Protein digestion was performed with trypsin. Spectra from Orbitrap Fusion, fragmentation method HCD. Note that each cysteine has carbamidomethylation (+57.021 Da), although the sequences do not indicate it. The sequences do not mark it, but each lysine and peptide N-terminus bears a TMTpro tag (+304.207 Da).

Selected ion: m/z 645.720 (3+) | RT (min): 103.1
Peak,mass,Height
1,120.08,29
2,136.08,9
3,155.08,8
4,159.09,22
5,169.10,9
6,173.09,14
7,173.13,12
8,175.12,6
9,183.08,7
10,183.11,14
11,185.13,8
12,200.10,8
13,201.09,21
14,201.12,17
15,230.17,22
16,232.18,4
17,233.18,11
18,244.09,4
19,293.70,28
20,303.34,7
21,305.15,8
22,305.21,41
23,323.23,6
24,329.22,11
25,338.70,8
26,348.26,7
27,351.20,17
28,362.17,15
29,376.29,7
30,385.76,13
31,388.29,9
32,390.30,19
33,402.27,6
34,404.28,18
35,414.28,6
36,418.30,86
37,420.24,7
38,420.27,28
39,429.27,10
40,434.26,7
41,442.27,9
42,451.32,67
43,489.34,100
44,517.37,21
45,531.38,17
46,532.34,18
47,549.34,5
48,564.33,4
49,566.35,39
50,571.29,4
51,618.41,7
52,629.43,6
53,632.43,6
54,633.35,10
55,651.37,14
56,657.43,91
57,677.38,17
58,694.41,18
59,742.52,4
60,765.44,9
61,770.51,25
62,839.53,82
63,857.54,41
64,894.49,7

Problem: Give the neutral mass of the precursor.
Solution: Multiplying (m/z − 1.00728) by 3 gives a neutral mass of 1934.138 Da.

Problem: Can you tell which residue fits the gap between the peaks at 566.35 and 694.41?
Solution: The gap is 128.06, which matches glutamine (Q), residue mass 128.06.

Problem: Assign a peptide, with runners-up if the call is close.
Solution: IAPALSIAEAQDK
Probability: 0.99
Close rivals: none close

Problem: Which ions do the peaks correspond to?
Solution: b2 at 489.34, b4 at 657.43, b1 at 418.30, b6-H2O at 839.53, y1 at 451.32, b6 at 857.54, tag ion at 305.21, y2 at 566.35, b5 at 770.51, internal AE at 201.09, a1 at 390.30, y3 at 694.41, y3-NH3 at 677.38, internal LS at 201.12, internal AE-CO at 173.09, internal LS-H2O at 183.11, internal LS-CO at 173.13, y4 at 765.44, internal AP at 169.10, internal AQ at 200.10, internal AL at 185.13, y3-H2O++ at 338.70, y5 at 894.49, internal AE-H2O at 183.08, a4 at 629.43, internal QD at 244.09, a5 at 742.52

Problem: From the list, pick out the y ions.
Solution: y1, y2, y3, y4 and y5.